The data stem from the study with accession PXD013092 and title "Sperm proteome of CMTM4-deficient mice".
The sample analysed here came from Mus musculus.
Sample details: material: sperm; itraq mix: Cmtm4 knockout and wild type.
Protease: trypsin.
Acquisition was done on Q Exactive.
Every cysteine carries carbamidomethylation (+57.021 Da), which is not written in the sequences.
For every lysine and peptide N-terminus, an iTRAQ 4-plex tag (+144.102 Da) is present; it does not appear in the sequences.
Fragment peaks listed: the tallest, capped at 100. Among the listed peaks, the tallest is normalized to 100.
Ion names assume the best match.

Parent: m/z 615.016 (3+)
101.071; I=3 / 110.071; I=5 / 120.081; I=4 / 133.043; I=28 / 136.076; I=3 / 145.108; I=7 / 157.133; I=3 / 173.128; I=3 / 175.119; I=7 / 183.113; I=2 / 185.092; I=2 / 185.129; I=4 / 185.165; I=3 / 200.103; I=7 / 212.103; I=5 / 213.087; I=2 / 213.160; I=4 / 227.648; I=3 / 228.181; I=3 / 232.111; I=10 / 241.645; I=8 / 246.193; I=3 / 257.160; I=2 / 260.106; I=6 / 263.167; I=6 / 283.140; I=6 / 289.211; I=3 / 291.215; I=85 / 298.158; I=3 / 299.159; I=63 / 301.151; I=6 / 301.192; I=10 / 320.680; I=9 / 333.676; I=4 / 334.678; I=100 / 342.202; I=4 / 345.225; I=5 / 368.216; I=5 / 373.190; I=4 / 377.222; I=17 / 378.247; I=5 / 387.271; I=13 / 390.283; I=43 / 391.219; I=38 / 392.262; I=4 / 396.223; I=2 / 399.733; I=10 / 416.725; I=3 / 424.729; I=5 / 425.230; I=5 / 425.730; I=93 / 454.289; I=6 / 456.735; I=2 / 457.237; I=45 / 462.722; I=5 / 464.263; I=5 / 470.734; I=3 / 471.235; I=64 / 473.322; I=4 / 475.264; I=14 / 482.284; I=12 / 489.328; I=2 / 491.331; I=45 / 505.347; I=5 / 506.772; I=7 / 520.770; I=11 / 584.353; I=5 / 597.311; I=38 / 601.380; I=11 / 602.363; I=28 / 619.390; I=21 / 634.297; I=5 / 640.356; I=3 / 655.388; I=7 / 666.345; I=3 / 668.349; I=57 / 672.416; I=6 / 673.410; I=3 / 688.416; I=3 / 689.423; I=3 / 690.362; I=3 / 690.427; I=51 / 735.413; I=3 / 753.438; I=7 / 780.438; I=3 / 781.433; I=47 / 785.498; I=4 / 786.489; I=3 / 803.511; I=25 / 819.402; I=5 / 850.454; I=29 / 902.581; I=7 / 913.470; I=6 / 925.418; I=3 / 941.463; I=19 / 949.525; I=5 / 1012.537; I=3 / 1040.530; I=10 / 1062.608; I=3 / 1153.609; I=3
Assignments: y(1) +K 291.22, y(2) +V 390.28, y(3) +T 491.33, y(4) +Q 619.39, y(5) +A 690.43, y(6) +L 803.51, y(7) +V 902.58, y(8) +C 1062.61, b(2) +SL 345.23, b(3) +H 482.28, b(3)++ 241.65, b(4) +D 597.31, b(4)++ 299.16, b(5) +A 668.35, b(5)++ 334.68, b(6) +L 781.43, b(6)++ 391.22, b(7) +C 941.46, b(7)++ 471.24, b(8) +V 1040.53, b(8)++ 520.77, b(9) +L 1153.61, y(3)-H2O 473.32, y(4)-H2O 601.38, y(4)-NH3 602.36, y(4)-H2O++ 301.19, y(5)-H2O 672.42, y(6)-H2O 785.50, y(6)-NH3 786.49, a(3) 454.29, a(5) 640.36, a(6) 753.44, a(7) 913.47, a(8) 1012.54, int(AL-CO) 157.13, int(AL) 185.13, int(VL-CO) 185.17, int(AQ) 200.10, int(VL) 213.16, int(CV-CO) 232.11, int(CV) 260.11, int(AQT-H2O) 283.14, int(AQT) 301.15, int(LCV) 373.19, imm. Q 101.07, imm. H 110.07, imm. C(cam) 133.04, whole tag 145.11
Candidate sequences:
  SLHDALCVLAQTVK: 99%
Formula: C75[13C]6H139N21[15N]2O23S; Share of listed intensity explained: 70%; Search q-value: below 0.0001; Protein: T-complex protein 1 subunit beta (Cct2, P80314); Residues: 389-402; Species: Mus musculus; Measured neutral mass: 1842.026 Da